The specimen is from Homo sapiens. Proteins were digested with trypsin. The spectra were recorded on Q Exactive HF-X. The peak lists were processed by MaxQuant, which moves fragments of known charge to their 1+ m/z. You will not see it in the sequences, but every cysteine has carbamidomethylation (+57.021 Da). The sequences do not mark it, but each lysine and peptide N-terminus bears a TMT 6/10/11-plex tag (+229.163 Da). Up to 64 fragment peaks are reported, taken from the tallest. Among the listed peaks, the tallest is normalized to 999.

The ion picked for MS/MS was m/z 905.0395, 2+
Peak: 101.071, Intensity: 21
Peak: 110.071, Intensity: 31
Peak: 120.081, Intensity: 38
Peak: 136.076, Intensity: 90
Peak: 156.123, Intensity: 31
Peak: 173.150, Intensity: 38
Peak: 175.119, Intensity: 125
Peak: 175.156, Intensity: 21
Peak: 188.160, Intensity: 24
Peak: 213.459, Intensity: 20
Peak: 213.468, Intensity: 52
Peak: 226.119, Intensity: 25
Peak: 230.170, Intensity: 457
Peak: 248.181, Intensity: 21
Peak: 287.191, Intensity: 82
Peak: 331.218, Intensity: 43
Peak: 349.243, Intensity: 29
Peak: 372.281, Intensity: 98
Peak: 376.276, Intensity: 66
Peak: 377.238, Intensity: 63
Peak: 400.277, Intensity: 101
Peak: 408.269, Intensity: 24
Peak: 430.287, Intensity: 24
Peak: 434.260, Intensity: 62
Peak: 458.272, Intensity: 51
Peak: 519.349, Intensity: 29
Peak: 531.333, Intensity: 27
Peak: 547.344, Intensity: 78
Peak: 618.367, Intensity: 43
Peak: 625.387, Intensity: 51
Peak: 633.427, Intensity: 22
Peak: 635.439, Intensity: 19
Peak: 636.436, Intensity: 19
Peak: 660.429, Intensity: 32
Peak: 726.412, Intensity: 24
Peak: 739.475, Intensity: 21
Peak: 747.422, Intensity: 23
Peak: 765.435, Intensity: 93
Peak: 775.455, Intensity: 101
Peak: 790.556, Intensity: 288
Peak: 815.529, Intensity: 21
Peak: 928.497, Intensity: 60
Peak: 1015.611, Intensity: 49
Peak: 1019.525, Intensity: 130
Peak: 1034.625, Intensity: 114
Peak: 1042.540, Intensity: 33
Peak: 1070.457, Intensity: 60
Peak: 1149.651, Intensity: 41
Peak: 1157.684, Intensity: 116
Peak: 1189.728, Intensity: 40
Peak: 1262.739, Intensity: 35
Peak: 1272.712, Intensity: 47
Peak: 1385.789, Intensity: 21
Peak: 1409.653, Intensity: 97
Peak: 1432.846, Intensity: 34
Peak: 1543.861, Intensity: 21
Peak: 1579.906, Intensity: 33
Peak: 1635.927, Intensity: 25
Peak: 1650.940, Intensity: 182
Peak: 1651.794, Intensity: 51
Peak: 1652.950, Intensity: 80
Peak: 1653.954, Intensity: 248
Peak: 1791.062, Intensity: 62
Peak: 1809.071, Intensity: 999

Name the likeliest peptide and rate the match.
1) FGLLDEDGKK, probability 99%

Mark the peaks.
120.081 -> Imm-F, 230.170 -> cleaved tag, 349.243 -> a(1), 376.276 -> y(1), 377.238 -> b(1), 434.260 -> b(2), 519.349 -> a(3), 547.344 -> b(3), 660.429 -> b(4), 775.455 -> b(5), 790.556 -> y(3), 1019.525 -> b(7), 1034.625 -> y(5), 1149.651 -> y(6), 1262.739 -> y(7), 1432.846 -> y(9), 1809.071 -> prec